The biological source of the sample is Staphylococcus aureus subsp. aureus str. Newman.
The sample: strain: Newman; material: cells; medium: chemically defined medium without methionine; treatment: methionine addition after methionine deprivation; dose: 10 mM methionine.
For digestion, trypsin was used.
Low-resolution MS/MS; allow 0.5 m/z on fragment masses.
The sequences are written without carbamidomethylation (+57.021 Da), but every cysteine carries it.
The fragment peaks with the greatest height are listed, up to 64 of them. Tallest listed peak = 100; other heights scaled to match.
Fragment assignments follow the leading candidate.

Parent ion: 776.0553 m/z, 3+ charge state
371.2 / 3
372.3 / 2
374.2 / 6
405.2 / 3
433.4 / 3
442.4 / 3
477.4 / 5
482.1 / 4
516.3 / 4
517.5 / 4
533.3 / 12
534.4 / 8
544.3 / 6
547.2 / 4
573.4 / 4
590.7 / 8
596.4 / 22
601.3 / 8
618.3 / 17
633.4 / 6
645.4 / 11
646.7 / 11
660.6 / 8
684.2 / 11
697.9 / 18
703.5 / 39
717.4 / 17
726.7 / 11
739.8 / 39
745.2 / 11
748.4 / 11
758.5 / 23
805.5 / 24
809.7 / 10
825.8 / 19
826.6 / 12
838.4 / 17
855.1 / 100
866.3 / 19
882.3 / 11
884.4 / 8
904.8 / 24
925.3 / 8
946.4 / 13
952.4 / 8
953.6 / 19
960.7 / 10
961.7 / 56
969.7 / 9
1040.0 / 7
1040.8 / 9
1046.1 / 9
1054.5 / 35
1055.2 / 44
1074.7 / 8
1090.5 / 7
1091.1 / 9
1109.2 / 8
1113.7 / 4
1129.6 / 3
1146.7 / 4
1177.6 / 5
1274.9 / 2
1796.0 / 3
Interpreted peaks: y4 433.4, y5 596.4, y7 838.4, y8 953.6, y8++ 477.4, y10++ 590.7, y12++ 748.4, y13++ 805.5, y14++ 855.1, y15++ 904.8, y16++ 961.7, y17++ 1054.5, y17+++ 703.5, b3 405.2, b5 618.3, b6 717.4, b9 1146.7, b10 1274.9, b12++ 745.2, b13++ 809.7, b14++ 866.3, b17++ 1040.0, b18++ 1090.5, b5-NH3 601.3, b9-NH3 1129.6
Peptide call: AFWNVVNWEKVDELYNATK
How sure: 0.99
Formula: C109H156N26O31 | Intensity explained: 55% | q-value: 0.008 | From protein: Superoxide dismutase [Mn/Fe] 1 (sodA, P0A0J1) | Location: 181-199 | Organism: Staphylococcus aureus | Residues the ladder does not order: A1-F2, W8-E9, N16-A17